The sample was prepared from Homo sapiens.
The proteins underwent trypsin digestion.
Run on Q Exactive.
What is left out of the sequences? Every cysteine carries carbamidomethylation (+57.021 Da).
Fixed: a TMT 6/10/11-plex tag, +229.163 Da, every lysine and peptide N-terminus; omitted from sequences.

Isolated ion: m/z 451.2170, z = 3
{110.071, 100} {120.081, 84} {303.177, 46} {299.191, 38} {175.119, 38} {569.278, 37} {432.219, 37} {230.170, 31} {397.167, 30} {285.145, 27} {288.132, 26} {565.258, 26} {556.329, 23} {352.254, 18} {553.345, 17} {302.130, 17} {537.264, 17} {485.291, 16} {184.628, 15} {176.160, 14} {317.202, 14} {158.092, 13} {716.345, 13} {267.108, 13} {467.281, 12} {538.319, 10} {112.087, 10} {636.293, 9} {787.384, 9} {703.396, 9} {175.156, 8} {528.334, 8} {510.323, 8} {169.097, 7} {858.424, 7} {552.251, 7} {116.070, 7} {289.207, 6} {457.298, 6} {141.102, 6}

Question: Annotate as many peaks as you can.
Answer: {"imm H": 110.071, "imm R-NH3": 112.087, "imm F": 120.081, "int(PA-CO)": 141.102, "y1-NH3+": 158.092, "int(PA)": 169.097, "y1+": 175.119, "tag ion": 230.170, "int(HE)": 267.108, "y4++": 285.145, "y2+": 303.177, "b1+": 397.167, "y3+": 432.219, "b3-H3PO4+": 467.281, "a3+": 537.264, "b4-H3PO4+": 538.319, "y4-NH3+": 552.251, "b3+": 565.258, "y4+": 569.278, "b4+": 636.293, "y5+": 716.345, "y6+": 787.384, "y7+": 858.424}

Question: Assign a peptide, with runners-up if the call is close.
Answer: S(+79.97)PAAFHEQR, 99%

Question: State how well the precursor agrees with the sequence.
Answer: From the calculated m/z, 451.2168, an error of +0.5 ppm follows.

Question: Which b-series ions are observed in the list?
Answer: b1, b3 and b4.